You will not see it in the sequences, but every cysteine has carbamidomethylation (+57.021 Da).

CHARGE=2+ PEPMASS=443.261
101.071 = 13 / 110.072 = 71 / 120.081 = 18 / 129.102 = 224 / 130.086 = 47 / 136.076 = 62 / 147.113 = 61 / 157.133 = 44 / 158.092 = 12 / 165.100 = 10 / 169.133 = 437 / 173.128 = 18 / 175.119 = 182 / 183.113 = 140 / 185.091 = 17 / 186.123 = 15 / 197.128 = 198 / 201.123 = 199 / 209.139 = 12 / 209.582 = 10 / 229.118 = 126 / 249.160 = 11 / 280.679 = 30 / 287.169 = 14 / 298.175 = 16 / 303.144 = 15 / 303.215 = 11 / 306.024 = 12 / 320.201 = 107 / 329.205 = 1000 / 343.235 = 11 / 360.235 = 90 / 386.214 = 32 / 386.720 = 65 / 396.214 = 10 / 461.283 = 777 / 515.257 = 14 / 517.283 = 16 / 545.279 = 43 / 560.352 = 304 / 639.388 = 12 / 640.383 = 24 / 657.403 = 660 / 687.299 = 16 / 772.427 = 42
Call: LDPVTGKR
Conf.: 99%
Next best: nothing close
Formula: C38H68N12O12
Calculated monoisotopic mass: 884.5080 Da
Intensity explained: 82%
Cleavages seen: 7 of 7
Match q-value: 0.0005
Protein match: Regucalcin (RGN, Q15493)
Organism: Homo sapiens
Observed mass: 884.507 Da
Fragment matches:
y1 175.119
y2 303.215
y3 360.235
y4 461.283
y5 560.352
y5++ 280.679
y6 657.403
y6++ 329.205
y7 772.427
y7++ 386.720
b2 229.118
y1-NH3 158.092
y6-H2O 639.388
y6-NH3 640.383
y6-H2O++ 320.201
a2 201.123
a3 298.175
int. PV-CO 169.133
int. GK 186.123
int. PV 197.128
int. TGK 287.169

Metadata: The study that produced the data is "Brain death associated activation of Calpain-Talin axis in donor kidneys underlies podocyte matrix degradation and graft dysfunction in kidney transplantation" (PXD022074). The sample under study is from Homo sapiens. Experimental condition: run type: fraction series; material: kidney cortex biopsy, pooled; fraction: gel slice 16. Proteolysis was carried out with trypsin. Spectra were acquired on Q Exactive HF.